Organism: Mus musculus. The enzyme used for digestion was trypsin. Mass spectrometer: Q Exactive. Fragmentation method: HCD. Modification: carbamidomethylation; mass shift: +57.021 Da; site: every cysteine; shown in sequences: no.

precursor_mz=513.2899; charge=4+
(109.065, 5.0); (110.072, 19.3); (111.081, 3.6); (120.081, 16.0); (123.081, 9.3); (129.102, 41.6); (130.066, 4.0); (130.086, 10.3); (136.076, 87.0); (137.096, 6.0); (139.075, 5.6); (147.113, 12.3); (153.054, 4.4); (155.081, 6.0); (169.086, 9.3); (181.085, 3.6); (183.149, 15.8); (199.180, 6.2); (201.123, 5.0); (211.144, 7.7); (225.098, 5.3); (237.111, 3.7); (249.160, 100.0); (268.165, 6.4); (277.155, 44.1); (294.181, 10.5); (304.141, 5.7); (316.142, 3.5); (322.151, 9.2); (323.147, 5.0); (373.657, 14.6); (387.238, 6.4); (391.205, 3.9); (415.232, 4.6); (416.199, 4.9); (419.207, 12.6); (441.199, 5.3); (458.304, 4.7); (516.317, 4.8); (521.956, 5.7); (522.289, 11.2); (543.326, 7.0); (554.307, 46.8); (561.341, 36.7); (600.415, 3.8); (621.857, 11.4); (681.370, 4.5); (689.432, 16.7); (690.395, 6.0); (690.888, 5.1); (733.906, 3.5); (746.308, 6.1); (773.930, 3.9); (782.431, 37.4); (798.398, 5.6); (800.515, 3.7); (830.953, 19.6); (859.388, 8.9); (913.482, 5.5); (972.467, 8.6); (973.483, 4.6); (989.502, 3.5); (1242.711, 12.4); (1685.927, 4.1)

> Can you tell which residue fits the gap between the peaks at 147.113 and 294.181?
The interval measures 147.068 and matches phenylalanine (F), residue mass 147.068.

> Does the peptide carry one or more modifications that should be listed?
No, nothing to report.

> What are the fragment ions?
147.11: y1
294.18: y2
561.34: y5
689.43: y6
458.30: y8^2
1242.71: y11
621.86: y11^2
690.40: y12^2
733.91: y13^2
782.43: y14^2
521.96: y14^3
830.95: y15^2
554.31: y15^3
277.16: b2
129.10: y1-18
130.09: y1-17
249.16: a2
155.08: internal PG
183.15: internal LP-28
211.14: internal LP
225.10: internal SH
268.17: internal PGL
304.14: internal PSH-18
322.15: internal PSH
415.23: internal PGLF
441.20: internal PDDL
110.07: imm. H
120.08: imm. F
136.08: imm. Y

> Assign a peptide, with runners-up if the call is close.
1) IYLPPSHPDDLIKPGLFK 0.99